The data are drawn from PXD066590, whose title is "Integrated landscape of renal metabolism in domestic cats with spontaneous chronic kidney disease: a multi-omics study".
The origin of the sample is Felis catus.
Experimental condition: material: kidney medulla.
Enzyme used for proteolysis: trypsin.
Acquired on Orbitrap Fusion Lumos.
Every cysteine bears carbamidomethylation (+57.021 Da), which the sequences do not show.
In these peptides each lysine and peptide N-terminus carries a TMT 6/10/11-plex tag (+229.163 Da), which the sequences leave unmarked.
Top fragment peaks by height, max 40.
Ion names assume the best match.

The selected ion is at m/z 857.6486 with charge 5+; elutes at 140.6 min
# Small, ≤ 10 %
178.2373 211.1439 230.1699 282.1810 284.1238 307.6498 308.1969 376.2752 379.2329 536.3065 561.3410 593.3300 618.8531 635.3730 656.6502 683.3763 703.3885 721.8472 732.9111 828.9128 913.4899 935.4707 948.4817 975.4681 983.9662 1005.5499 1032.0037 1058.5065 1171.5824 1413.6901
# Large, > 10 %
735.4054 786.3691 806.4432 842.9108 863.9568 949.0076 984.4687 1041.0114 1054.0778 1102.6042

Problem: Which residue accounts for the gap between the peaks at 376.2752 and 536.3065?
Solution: Measured gap 160.0313 versus residue mass 160.0306: a match to cysteine (C) with carbamidomethylation.

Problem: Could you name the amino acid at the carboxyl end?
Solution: K (lysine).

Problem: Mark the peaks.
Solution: y1 +K = 376.2752 | y2 +C = 536.3065 | y3 +V = 635.3730 | y5++ +KE = 561.3410 | y6++ +D = 618.8531 | y7++ +E = 683.3763 | y8++ +V = 732.9111 | y9++ +F = 806.4432 | y10++ +D = 863.9568 | y11++ +V = 913.4899 | y12++ +A = 949.0076 | y13++ +L = 1005.5499 | y14++ +P = 1054.0778 | y15++ +P = 1102.6042 | y15+++ = 735.4054 | b3++ +SHC = 307.6498 | b10++ = 721.8472 | b11++ +E = 786.3691 | b12++ +L = 842.9108 | b15++ +PAD = 984.4687 | b15+++ = 656.6502 | b16++ +L = 1041.0114 | b15-H2O++ = 975.4681 | b16-H2O++ = 1032.0037 | int LP = 211.1439 | int LPA = 282.1810 | int PAD = 284.1238 | int LPP = 308.1969 | int PPLA = 379.2329 | int PPLAVD = 593.3300 | tag ion = 230.1699

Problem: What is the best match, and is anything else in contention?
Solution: SHCISEVERDELPADLPPLAVDFVEDKEVCK
Estimated confidence: firm

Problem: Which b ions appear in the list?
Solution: b3, b10, b11, b12, b15 and b16.

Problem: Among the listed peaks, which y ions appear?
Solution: y1, y2, y3, y5, y6, y7, y8, y9, y10, y11, y12, y13, y14 and y15.

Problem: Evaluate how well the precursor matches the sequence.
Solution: The error is +0.1 ppm relative to the theoretical m/z of 857.6485.

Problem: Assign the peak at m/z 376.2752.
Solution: m/z 376.2752 = y1; the last residue (K), charge 1+.